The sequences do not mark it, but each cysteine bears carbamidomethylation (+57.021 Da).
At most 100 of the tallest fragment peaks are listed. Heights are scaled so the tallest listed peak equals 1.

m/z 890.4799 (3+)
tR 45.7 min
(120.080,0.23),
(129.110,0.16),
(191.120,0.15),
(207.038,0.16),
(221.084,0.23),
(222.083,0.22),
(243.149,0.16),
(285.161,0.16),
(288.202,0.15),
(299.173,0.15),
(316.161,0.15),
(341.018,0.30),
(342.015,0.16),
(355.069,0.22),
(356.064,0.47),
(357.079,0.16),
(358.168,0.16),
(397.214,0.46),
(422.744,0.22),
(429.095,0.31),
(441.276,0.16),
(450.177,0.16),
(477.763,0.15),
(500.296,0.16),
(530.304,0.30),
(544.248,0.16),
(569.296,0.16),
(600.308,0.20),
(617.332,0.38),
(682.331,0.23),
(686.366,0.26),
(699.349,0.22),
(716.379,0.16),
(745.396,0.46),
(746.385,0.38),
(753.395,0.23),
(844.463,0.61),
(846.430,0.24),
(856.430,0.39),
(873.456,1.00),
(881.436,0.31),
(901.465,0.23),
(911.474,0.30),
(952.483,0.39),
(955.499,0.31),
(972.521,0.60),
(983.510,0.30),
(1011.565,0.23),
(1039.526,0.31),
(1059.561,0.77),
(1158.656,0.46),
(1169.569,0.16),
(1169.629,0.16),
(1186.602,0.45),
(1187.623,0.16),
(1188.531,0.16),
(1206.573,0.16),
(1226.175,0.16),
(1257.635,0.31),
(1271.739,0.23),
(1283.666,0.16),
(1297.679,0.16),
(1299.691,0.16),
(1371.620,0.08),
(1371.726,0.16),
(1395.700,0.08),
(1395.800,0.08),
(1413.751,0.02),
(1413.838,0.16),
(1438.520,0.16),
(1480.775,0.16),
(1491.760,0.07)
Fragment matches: 873.456: y(7), 972.521: y(8), 745.396: y(6), 1186.602: y(10), 856.430: y(7)-NH3, 617.332: y(5), 955.499: y(8)-NH3, 1257.635: b(12), 530.304: y(4), 983.510: b(10)-H2O, 120.080: imm F, 600.308: y(5)-NH3, 1169.569: y(10)-NH3, 358.168: int TQQ, 500.296: b(5), 1226.175: y(22)++, 1299.691: y(11), 191.120: a(2), 288.202: y(2), 316.161: b(3), 477.763: y(8)-H2O++
Possible peptides: {"AFPLADTALTQQILDVVQQSQNLR": "firm"}
Mods: none; Intensity explained: 35%; Bonds covered: 12 of 23; Neutral mass: 2668.418 Da; Residues whose order the peaks leave open: A1-F2, L4-A5, D6-Q12, D15-V16, Q21-N22, L23-R24

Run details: Enzyme: trypsin. Mass spectrometer used: TripleTOF 6600+.